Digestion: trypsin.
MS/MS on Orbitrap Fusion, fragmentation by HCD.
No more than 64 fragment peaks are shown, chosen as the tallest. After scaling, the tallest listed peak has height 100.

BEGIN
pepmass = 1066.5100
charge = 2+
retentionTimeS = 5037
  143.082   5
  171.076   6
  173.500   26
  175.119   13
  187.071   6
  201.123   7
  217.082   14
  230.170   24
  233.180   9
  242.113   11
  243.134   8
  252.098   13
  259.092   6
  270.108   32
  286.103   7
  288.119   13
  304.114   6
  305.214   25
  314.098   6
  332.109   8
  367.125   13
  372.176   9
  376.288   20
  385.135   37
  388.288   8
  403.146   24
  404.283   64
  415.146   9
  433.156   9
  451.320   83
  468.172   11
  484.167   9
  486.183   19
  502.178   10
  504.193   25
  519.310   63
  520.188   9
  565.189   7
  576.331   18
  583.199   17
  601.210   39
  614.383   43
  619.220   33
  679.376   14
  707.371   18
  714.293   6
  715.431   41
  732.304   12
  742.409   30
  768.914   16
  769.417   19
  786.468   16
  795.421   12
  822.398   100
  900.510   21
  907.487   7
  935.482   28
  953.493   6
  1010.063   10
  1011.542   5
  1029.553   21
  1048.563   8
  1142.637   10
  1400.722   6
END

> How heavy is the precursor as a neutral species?
2131.005 Da = 2 × (m/z − 1.00728).

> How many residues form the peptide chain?
It contains 16 residues.

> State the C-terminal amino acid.
The residue is lysine (K).

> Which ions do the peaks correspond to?
187.071	b2
270.108	b3-18
286.103	internal-STD-18
288.119	b3
304.114	internal-STD
305.214	intact tag
314.098	internal-DTD-18
332.109	internal-DTD
372.176	internal-IEE
385.135	b4-18
403.146	b4
433.156	internal-TDTD
451.320	y1
486.183	b5-18
504.193	b5
601.210	b6-18
614.383	y2
619.220	b6
714.293	b7-18
715.431	y3
732.304	b7
786.468	y4
900.510	y5
1011.542	y6-18
1029.553	y6
1142.637	y7
1400.722	y9

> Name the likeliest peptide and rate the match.
1. (+42.01)-GSTDTDIEELENATYK(+304.21) | 0.99